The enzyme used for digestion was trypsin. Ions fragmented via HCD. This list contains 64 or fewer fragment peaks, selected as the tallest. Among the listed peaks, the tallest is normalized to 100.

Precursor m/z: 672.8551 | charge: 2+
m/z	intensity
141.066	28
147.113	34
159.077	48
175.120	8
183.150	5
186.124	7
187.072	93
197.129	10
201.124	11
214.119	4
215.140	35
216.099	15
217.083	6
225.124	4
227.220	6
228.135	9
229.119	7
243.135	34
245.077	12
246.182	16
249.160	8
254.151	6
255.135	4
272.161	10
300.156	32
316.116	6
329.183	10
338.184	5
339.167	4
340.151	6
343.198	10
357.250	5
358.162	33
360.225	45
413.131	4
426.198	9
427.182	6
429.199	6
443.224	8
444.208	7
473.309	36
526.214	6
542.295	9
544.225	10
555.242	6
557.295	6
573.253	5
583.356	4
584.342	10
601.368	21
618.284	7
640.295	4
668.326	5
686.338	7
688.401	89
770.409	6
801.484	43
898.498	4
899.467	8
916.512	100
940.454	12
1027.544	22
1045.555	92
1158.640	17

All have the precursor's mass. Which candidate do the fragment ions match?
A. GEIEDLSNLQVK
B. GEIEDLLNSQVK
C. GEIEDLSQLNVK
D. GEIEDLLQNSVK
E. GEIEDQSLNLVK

GEIEDLSQLNVK, option C. Matched b and y ions: 12 for A, 11 for B, 14 for C, 11 for D and 11 for E.

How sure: 99%
Fragment assignments:
- 147.11: y1
- 159.08: a2
- 186.12: int(NV-CO)
- 187.07: b2
- 201.12: int(LS)
- 214.12: int(NV)
- 215.14: int(EI-CO)
- 216.10: int(SQ)
- 217.08: int(ED-CO)
- 225.12: int(EI-H2O)
- 228.14: int(LN)
- 229.12: int(DL)
- 243.14: int(EI)
- 245.08: int(ED)
- 246.18: y2
- 272.16: a3
- 300.16: b3
- 329.18: int(LSQ)
- 340.15: int(IED-H2O)
- 343.20: y3-NH3
- 358.16: int(IED)
- 360.23: y3
- 429.20: b4
- 443.22: int(SQLN)
- 444.21: int(DLSQ)
- 473.31: y4
- 526.21: b5-H2O
- 544.23: b5
- 584.34: y5-NH3
- 601.37: y5
- 688.40: y6
- 801.48: y7
- 898.50: y8-H2O
- 916.51: y8
- 1027.54: y9-H2O
- 1045.56: y9
- 1158.64: y10